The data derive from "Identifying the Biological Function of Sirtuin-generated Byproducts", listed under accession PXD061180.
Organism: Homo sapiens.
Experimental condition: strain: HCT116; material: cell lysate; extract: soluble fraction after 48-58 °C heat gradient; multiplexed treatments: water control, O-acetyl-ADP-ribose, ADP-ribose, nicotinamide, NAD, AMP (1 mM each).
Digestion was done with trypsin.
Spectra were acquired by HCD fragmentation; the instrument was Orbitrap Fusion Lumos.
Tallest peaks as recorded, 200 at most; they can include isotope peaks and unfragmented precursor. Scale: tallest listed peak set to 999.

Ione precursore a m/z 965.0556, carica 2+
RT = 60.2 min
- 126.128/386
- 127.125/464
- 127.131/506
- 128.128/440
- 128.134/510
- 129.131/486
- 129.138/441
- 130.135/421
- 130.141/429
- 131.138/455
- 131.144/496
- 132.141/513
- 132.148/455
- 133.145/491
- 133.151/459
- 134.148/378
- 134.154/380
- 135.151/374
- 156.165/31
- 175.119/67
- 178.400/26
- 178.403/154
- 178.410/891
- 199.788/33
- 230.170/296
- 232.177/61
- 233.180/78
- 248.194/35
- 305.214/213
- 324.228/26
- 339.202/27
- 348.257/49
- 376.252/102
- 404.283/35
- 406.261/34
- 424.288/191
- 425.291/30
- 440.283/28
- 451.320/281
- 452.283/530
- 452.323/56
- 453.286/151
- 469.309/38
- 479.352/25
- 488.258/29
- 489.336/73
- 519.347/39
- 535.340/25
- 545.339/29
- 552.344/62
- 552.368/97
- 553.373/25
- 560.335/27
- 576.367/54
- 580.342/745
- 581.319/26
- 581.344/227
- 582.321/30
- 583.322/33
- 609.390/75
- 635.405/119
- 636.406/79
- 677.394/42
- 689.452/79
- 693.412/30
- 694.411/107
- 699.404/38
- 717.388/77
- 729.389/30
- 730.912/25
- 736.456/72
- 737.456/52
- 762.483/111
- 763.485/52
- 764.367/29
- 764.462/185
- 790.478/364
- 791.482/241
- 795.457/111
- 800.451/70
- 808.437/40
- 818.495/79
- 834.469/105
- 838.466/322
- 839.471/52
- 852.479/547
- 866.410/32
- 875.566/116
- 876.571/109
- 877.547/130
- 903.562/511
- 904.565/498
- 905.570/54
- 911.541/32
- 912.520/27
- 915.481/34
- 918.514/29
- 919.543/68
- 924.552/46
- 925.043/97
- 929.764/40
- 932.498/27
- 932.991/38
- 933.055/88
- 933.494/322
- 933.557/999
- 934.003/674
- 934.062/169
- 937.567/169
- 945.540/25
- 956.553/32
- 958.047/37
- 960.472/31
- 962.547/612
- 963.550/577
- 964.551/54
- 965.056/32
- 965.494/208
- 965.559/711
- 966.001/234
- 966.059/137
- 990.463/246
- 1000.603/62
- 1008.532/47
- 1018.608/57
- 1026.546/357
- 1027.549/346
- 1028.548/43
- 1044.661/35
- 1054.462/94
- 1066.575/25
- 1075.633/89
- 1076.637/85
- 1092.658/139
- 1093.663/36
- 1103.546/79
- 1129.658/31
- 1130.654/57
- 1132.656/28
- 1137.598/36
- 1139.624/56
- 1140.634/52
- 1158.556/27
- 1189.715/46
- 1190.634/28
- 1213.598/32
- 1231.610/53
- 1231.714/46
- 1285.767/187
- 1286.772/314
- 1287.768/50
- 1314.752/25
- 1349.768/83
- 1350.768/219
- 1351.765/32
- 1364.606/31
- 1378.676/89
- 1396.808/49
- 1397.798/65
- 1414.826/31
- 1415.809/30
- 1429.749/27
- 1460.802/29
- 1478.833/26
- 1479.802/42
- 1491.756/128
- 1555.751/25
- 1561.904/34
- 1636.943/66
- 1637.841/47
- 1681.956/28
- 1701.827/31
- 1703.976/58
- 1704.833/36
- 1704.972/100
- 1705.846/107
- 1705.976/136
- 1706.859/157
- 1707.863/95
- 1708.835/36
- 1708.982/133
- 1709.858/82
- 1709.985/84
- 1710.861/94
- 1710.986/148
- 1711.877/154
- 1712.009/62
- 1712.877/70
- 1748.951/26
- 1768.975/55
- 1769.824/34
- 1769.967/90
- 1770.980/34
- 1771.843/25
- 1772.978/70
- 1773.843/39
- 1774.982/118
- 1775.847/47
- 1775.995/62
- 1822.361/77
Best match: [TMTpro]-FQPLLPETM[Oxidation]TK[TMTpro] (prob. 99%)
Modifications: a TMTpro tag on the N-terminus, oxidation on M9 and a TMTpro tag on K11; Precursor mass error: +1.5 ppm; Explained intensity: 55%; Bonds covered: 9 of 10; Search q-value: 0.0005; Protein: Selenoprotein N (SELENON, Q9NZV5); Position in protein: 162-172; Protein's organism: Homo sapiens; Neutral mass: 1928.097 Da; Order not shown by the fragments: P6-E7
Marked peaks:
m/z 580.342: b2
m/z 962.547: y6-CH4SO
m/z 963.550: y6-CH4SO 13C
m/z 452.283: b1
m/z 132.141: reporter ion
m/z 903.562: b5
m/z 128.134: reporter ion
m/z 127.131: reporter ion
m/z 904.565: b5 13C
m/z 131.144: reporter ion
m/z 133.145: reporter ion
m/z 129.131: reporter ion
m/z 127.125: reporter ion
m/z 133.151: reporter ion
m/z 131.138: reporter ion
m/z 132.148: reporter ion
m/z 129.138: reporter ion
m/z 128.128: reporter ion
m/z 130.141: reporter ion
m/z 130.135: reporter ion
m/z 126.128: reporter ion
m/z 134.154: reporter ion
m/z 134.148: reporter ion
m/z 135.151: reporter ion
m/z 790.478: b4
m/z 1026.546: y6
m/z 1027.549: y6 13C
m/z 451.320: y1
m/z 791.482: b4 13C
m/z 581.344: b2 13C
m/z 305.214: whole tag
m/z 424.288: a1
m/z 1285.767: y9-CH4SO
m/z 453.286: b1 13C
m/z 635.405: y3-CH4SO
m/z 875.566: a5
m/z 762.483: a4
m/z 876.571: a5 13C
m/z 552.368: y2
m/z 1075.633: y7-CH4SO
m/z 933.055: p-CH4SO++
m/z 1076.637: y7-CH4SO 13C
m/z 1349.768: y9
m/z 636.406: y3-CH4SO 13C
m/z 736.456: y4-CH4SO
m/z 800.451: y4
m/z 552.344: a2
m/z 452.323: y1 13C
m/z 1139.624: y7
m/z 964.551: y6-CH4SO 13C2
m/z 905.570: b5 13C2
m/z 737.456: y4-CH4SO 13C
m/z 763.485: a4 13C
m/z 1140.634: y7 13C
m/z 1008.532: y6-H2O
m/z 1028.548: y6 13C2
m/z 677.394: b3
m/z 699.404: y3
m/z 965.056: p++
m/z 1129.658: b7
m/z 425.291: a1 13C
m/z 339.202: int. QPL
m/z 324.228: int. PLL
m/z 535.340: y2-NH3
m/z 553.373: y2 13C